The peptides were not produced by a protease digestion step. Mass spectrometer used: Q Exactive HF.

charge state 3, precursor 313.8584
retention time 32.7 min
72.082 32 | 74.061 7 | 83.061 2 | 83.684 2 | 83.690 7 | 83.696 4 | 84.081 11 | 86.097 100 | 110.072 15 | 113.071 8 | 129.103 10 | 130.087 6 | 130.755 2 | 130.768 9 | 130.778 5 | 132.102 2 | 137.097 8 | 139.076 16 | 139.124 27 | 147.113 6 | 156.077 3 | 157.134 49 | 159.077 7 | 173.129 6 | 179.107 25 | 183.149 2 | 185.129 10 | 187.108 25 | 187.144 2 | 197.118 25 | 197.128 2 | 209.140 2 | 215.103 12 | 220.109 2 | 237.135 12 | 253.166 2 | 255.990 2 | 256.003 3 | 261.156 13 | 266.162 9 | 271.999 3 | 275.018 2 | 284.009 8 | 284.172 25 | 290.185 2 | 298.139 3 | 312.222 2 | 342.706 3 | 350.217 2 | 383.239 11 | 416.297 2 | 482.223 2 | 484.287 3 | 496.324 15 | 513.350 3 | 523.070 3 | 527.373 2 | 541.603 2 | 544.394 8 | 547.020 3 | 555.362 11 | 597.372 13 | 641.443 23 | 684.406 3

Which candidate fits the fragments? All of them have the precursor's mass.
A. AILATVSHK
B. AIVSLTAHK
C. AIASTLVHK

C - AIASTLVHK.

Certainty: very high
What each peak is: immonium V = 72.082, y1++ = 74.061, immonium K-NH3 = 84.081, immonium L/I = 86.097, immonium H = 110.072, y1-H2O = 129.103, y1-NH3 = 130.087, y1 = 147.113, a2 = 157.134, int AS = 159.077, b2 = 185.129, int VH-CO = 209.140, int VH = 237.135, y2-H2O = 266.162, y2 = 284.172, y5-H2O++ = 290.185, y6++ = 342.706, int LVH = 350.217, y3 = 383.239, y4 = 496.324, y5 = 597.372, y6 = 684.406